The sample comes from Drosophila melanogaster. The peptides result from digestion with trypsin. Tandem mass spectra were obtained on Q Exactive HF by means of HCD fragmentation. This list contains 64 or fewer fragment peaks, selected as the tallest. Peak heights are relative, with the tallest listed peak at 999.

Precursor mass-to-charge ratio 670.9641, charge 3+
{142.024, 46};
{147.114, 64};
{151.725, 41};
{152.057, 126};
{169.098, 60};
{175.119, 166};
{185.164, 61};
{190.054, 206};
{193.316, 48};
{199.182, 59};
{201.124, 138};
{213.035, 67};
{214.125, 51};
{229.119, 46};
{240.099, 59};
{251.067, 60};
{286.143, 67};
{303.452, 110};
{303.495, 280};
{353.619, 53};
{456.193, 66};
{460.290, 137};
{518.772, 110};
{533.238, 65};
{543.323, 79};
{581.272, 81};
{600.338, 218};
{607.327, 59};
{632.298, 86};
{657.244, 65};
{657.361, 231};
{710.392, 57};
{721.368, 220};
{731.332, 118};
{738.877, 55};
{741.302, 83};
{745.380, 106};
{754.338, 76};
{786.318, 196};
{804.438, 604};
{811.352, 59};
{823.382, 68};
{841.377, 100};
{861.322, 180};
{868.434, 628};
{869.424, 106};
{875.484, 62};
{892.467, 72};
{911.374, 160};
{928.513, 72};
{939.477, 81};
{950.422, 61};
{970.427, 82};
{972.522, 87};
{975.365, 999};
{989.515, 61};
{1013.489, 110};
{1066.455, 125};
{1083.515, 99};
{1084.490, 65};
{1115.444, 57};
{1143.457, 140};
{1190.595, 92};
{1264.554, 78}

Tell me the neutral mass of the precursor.
Neutral mass: 2009.870 Da; formula: (m/z − 1.00728) × 3.

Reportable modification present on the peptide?
Yes. Reportable: acetylation on the N-terminus, oxidation on M1 and oxidation on M13.

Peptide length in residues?
17 amino acid residues.

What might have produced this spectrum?
[Acetyl]-M[Oxidation]NSEHGFNPAFNM[Oxidation]ATIR
Est. probability: 99%

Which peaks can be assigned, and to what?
{"y1 +R": 175.119, "y4 +ATI": 460.290, "y5 +M[Oxidation]": 607.327, "y6 +N": 721.368, "y7 +F": 868.434, "y8 +A": 939.477, "y9^2 +P": 518.772, "b1 +[Acetyl]-M[Oxidation]": 190.054, "b7": 861.322, "b8 +N": 975.365, "b10 +PA": 1143.457, "y5-CH4SO": 543.323, "y7-CH4SO": 804.438, "b2-CH4SO": 240.099}

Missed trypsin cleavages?
Zero.

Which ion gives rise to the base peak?
Identity of m/z 975.365: b8 - the first 8 residues (MNSEHGFN), charge 1+.

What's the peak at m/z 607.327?
mz=607.327; ion=y5; description=the last 5 residues (MATIR), charge 1+

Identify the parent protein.
AP-1 complex subunit gamma (AP-1gamma, Q86B59), residues 1 to 17.